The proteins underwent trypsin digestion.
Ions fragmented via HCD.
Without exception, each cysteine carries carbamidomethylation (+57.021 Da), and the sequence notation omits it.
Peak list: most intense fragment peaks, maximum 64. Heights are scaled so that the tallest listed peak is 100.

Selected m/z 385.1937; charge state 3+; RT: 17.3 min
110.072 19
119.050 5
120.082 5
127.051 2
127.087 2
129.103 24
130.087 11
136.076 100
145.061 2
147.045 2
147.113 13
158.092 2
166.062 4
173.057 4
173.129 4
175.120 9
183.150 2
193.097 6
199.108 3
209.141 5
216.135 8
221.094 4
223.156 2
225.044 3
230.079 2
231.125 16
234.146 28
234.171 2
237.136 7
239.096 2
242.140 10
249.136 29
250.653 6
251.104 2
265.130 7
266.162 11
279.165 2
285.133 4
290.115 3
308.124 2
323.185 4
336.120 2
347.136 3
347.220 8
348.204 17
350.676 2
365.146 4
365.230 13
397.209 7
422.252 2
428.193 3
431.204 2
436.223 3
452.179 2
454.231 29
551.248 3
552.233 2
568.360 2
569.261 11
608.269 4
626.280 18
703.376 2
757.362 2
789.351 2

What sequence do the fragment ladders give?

For precursor m/z 385.1937 and charge 3+: neutral mass 1152.559 Da.

Reading from the C-terminal end, the y series starts at water plus a proton (19.018):
y1 147.113: +128.095 = K
y2 234.146: +87.033 = S
y3 397.209: +163.063 = Y
y4 454.231: +57.022 = G
y5 569.261: +115.030 = tentatively D
y6 626.280: +57.019 = G
y7 789.351: +163.071 = Y
Final y -> MH+: 364.22 = a stretch that the mass alone does not identify

b ladder as read from the N-terminus, with a proton (1.007) as the base:
b2 266.162: +265.155 = maybe H + K; order not shown
b3 365.230: +99.068 = V
b ion 757.362: +392.132 = a stretch that the mass alone does not identify
What is left from the last b ion to MH+ less water: 378.19 = a stretch that the mass alone does not identify

Combined: (265.155 Da)VYG(115.030 Da)GYSK. These steps give only the mass of each gap.

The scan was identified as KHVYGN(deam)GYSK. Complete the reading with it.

265.155 = KH (calculated 265.154)
115.030 = N(deam) (calculated 115.027)
Calculated mass 1152.556 Da; observed 1152.559 Da.

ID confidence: 0.99
Fragment assignments:
Y immonium 136.08
b2-NH3 249.14
y4 454.23
y2 234.15
y1-H2O 129.10
H immonium 110.07
y6 626.28
b3-NH3 348.20
y1 147.11
b3 365.23
y5 569.26
b2 266.16
y1-NH3 130.09
b3-H2O 347.22
y2-H2O 216.14
y3 397.21
int. HV 237.14
int. YG-CO 193.10
int. HV-CO 209.14
int. YG 221.09
int. GN(deam) 173.06
y5 2+ 285.13
y6-H2O 608.27
int. GYS-H2O 290.12
y4-H2O 436.22
y3 2+ 199.11
y5-H2O 551.25
int. GN(deam)-CO 145.06
int. GYS 308.12
y7 789.35
b7 757.36
y5-NH3 552.23
int. YGN(deam) 336.12
int. GN(deam)G 230.08
int. YS 251.10
b6 2+ 350.68